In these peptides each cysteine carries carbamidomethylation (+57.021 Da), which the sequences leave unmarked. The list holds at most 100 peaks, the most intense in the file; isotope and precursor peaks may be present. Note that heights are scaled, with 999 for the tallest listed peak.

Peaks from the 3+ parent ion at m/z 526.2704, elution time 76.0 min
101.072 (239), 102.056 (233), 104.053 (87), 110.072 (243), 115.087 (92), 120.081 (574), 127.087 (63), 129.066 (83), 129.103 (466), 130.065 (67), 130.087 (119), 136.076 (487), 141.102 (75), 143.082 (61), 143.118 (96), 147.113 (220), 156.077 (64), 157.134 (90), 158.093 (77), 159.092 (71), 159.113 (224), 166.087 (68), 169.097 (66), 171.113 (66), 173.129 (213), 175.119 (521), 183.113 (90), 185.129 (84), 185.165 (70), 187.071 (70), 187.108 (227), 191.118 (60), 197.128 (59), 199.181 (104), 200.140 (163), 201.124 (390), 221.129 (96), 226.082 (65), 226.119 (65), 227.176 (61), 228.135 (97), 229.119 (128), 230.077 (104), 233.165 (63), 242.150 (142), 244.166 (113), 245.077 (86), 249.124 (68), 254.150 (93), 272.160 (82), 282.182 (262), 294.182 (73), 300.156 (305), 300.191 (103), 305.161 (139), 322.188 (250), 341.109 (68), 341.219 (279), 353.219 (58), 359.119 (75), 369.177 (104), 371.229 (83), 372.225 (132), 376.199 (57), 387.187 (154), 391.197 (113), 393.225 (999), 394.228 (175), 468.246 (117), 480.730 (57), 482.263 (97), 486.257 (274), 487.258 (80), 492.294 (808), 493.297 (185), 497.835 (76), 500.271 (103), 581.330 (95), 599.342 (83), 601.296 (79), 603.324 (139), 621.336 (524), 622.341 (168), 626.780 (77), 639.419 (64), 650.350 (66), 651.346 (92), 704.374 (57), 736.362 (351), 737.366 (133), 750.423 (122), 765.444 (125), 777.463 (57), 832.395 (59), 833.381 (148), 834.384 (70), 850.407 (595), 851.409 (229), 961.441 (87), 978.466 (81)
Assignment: VSLADLQNDEVAFR
Reliability: 0.99
Elemental formula: C68H109N19O24; Monoisotopic mass: 1575.7893 Da; Precursor mass error: +0.1 ppm; Intensity explained: 68%; Source protein: Small ribosomal subunit protein eS1 (RPS3A, P61247); Location: 69-82; Order not shown by the fragments: V1-S2
Interpreted peaks: {"393.225": "y3", "492.294": "y4", "850.407": "y7", "120.081": "immonium F", "621.336": "y5", "175.119": "y1", "201.124": "int(SL)", "736.362": "y6", "300.156": "int(LAD)", "486.257": "b5", "282.182": "b3-H2O", "322.188": "y2", "101.072": "immonium Q", "102.056": "immonium E", "851.409": "y7 isotope", "187.108": "b2", "159.113": "a2", "173.129": "int(SL-CO)", "493.297": "y4 isotope", "394.228": "y3 isotope", "622.341": "y5 isotope", "387.187": "int(SLAD)", "833.381": "y7-NH3", "242.150": "int(LQ)", "305.161": "y2-NH3", "603.324": "y5-H2O", "737.366": "y6 isotope", "229.119": "int(DL)", "468.246": "b5-H2O", "230.077": "int(ND)", "300.191": "b3", "143.118": "int(VA-CO)", "581.330": "b6-H2O", "254.150": "int(SLA-H2O)", "183.113": "int(SL-H2O)", "157.134": "int(LA-CO)", "961.441": "y8-NH3", "245.077": "int(DE)", "185.129": "int(LA)", "599.342": "b6", "371.229": "b4", "272.160": "int(SLA)", "978.466": "y8", "487.258": "b5 isotope", "158.093": "y1-NH3", "359.119": "int(NDE)", "187.071": "int(AD)", "834.384": "y7-NH3 isotope", "341.109": "int(NDE-H2O)", "169.097": "b2-H2O", "171.113": "int(VA)", "832.395": "y7-H2O", "353.219": "b4-H2O", "480.730": "y8-H2O++", "376.199": "y3-NH3"}

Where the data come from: The sample under study is from Homo sapiens. Sample conditions: material: bladder tissue; method: LC-MS/MS, Q Exactive HF. Fragment ions were generated by HCD.